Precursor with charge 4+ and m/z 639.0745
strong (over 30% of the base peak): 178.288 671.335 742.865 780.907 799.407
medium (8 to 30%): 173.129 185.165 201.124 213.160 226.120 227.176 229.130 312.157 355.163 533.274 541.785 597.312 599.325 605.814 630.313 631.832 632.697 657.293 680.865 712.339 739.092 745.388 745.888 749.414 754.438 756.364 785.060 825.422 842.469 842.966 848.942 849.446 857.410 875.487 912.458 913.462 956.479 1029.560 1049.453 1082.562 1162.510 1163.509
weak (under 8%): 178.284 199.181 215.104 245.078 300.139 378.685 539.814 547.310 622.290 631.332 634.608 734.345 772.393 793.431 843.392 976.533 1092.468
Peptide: ISPMAVEEVIE(me)MQGLSLDPTSHR
Conf.: fairly high, 90%
Elemental formula: C109H181N29O37S2; Error: +2.9 ppm; Intensity explained: 47%; Cleavages seen: 13 of 22; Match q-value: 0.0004; Protein match: Phosphate regulon transcriptional regulatory protein PhoB (phoB, P0AFJ6); Residues: 123-145; Observed mass: 2552.269 Da
Annotation:
173.129	a2
185.165	internal-VI-CO
201.124	b2
213.160	internal-VI
300.139	internal-PMA
533.274	y14^3
541.785	y10^2
597.312	y5
599.325	b6
605.814	y11^2
657.293	internal-PMAVEE
671.335	y12^2
712.339	y6
734.345	y13-NH3^2
742.865	y13^2
785.060	y21^3
799.407	y14^2
825.422	y7
848.942	y15^2
849.446	y15^2 iso1
857.410	b8
912.458	y8
913.462	y16^2
956.479	b9
1082.562	y10

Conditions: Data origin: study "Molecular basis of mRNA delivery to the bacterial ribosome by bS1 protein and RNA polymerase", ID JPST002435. Taxonomy: Escherichia coli. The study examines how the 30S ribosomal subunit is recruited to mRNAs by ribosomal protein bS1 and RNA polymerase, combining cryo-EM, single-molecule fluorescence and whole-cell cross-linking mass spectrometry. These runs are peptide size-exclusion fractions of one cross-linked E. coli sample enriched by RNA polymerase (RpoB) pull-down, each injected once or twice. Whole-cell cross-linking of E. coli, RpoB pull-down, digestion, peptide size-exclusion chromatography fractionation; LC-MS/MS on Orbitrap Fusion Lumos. Proteins were cut into peptides with trypsin. Fragmentation was carried out by HCD, with Orbitrap Fusion Lumos as the instrument.